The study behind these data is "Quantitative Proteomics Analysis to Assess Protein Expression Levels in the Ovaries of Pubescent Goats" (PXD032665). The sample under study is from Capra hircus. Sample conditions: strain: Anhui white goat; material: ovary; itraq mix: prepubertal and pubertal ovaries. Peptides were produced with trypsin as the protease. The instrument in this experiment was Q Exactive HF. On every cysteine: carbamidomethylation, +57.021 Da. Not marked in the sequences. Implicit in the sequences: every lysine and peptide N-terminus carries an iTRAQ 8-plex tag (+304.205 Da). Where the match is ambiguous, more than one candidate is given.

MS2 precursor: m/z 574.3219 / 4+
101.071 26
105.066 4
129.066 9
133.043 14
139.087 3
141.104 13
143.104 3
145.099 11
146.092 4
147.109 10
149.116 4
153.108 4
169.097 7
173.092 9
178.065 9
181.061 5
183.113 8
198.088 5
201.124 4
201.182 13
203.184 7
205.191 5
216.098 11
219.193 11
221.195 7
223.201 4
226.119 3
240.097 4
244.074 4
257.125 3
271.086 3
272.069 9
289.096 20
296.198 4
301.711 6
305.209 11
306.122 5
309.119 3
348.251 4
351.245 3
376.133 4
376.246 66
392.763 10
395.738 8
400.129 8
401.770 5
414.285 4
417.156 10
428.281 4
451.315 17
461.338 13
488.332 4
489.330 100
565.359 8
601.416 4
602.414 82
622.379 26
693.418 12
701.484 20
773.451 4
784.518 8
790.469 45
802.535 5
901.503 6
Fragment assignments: 451.32 is y1, 565.36 is y2, 622.38 is y3, 693.42 is y4, 790.47 is y5, 395.74 is y5²⁺, 376.25 is b1, 489.33 is b2, 602.41 is b3, 701.48 is b4, 802.54 is b5, 901.50 is y6-NH3, 784.52 is b5-H2O, 348.25 is a1, 461.34 is a2, 129.07 is int. AG, 169.10 is int. PA, 173.09 is int. TA, 183.11 is int. VT-H2O, 198.09 is int. SQ-H2O, 201.12 is int. VT, 216.10 is int. SQ, 226.12 is int. QP, 257.13 is int. QQ, 289.10 is int. QC, 417.16 is int. QCQ, 101.07 is imm. Q, 133.04 is imm. C(cam), 305.21 is cleaved tag
Candidate: ALLVTASQCQQPAGNK, probability 0.99
Elemental formula: C84[13C]14H168N28[15N]2O30S
Calculated mass: 2293.2674 Da
Precursor mass error: -3.9 ppm
Intensity explained: 73%
Backbone bonds with an ion: 10 of 15
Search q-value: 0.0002
Order taken from the database: A6-Q11